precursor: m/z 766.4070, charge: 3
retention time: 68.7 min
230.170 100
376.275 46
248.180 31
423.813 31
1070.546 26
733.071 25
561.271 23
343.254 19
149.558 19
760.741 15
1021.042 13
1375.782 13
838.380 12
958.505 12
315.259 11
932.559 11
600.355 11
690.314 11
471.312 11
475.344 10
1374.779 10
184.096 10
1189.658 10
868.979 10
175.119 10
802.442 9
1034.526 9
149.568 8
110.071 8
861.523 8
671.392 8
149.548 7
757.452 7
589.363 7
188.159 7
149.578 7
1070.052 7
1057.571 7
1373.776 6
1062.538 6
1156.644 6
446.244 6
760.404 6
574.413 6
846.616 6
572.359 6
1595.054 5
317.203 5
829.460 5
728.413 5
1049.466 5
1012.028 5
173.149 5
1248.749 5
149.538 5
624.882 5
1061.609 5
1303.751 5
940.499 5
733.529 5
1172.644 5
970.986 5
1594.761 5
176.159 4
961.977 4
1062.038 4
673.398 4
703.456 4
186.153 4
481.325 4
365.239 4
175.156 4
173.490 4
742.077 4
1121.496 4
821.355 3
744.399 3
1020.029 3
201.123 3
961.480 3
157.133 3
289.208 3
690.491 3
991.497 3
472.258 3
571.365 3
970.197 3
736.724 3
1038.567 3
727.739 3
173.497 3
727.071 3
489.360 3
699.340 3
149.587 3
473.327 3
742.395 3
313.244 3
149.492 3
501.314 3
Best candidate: [+229.1629]-SEDEMK[+100.0160]ASEDLK[+229.1629]K[+229.1629]
Probability: 90%
Modified residues: a TMT 6/10/11-plex tag on the N-terminus, succinylation on K6, a TMT 6/10/11-plex tag on K12 and a TMT 6/10/11-plex tag on K13
Precursor error: -3.7 ppm
Matched intensity: 36%
Bonds covered: 11 of 12
Precursor neutral mass: 2296.199 Da
Stretches of unproven order: S8-E9
Peaks accounted for:
y1: 376.275
y2: 733.529
y3: 846.616
y3++: 423.813
y4++: 481.325
y6++: 589.363
y7: 1248.749
y7++: 624.882
y10++: 868.979
b1: 317.203
b2: 446.244
b3: 561.271
b4: 690.314
b5: 821.355
b6: 1049.466
b12++: 961.480
a1: 289.208
prec-H2O+++: 760.404
prec-NH3+++: 760.741
whole tag: 230.170
b12++ M+1: 961.977

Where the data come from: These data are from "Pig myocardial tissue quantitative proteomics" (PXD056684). Organism(s): Sus scrofa domesticus. Recorded for this sample: strain: Large White; material: myocardial tissue. Protease used: trypsin. Fragmentation: HCD; instrument: Orbitrap Fusion.